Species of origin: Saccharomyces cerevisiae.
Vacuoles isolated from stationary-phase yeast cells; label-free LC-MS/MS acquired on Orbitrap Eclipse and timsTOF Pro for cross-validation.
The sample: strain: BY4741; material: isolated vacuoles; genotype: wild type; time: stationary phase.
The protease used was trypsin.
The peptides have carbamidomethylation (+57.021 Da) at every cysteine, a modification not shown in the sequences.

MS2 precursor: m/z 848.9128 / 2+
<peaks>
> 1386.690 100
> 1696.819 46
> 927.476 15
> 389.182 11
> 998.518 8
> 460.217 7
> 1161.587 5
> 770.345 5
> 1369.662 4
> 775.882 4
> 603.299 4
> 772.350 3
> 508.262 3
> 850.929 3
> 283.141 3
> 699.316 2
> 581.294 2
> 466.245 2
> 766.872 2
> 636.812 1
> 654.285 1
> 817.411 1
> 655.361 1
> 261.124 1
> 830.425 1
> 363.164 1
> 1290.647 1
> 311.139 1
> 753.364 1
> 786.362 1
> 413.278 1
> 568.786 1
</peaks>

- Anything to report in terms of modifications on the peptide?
  Nope.

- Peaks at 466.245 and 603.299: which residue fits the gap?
  The spacing of 137.054 matches histidine (H), whose residue mass is 137.059.

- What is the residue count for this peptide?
  13 residues long.

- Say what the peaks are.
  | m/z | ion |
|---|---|
| 466.245 | y3 |
| 603.299 | y4 |
| 830.425 | y6 |
| 927.476 | y7 |
| 998.518 | y8 |
| 1161.587 | y9 |
| 581.294 | y9²⁺ |
| 1386.690 | y11 |
| 311.139 | b2 |
| 699.316 | b5 |
| 770.345 | b6 |
| 636.812 | y10-NH3²⁺ |
| 1369.662 | y11-NH3 |
| 766.872 | y12-NH3²⁺ |
| 283.141 | a2 |
| 1696.819 | precursor |
| 261.124 | int YP |
| 363.164 | int QYA |
| 389.182 | int YPQ |
| 460.217 | int PQYA |
| 753.364 | int PNLHYQ |

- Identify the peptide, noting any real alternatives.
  {"FYPQYAPNLHYQR": "99%"}

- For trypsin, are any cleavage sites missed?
  Zero missed sites.

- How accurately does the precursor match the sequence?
  The calculated value is m/z 848.9152, and the resulting error is -2.8 ppm.

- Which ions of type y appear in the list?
  y3, y4, y6, y7, y8, y9 and y11.

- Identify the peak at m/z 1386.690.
  m/z 1386.690 is y11: the last 11 residues (PQYAPNLHYQR), charge 1+.